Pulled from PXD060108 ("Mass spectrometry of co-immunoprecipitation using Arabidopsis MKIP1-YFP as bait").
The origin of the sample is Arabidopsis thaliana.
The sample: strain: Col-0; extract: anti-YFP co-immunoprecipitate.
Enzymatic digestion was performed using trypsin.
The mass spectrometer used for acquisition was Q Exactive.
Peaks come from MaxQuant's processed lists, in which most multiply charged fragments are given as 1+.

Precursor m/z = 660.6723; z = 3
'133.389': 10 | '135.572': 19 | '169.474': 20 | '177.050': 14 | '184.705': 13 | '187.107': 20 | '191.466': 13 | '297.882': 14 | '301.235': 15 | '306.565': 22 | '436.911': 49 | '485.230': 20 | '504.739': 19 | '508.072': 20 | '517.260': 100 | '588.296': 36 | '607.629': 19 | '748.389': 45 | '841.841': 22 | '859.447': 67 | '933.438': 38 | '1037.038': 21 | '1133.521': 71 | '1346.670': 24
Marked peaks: 517.260 is y5, 588.296 is y6 +A, 859.447 is y9 +SLA, 748.389 is y16(2+), 485.230 is b4
Suggested sequence: INEQPGPSNALSLAAPEGSK (prob. 0.60)
Precursor neutral mass: 1978.995 Da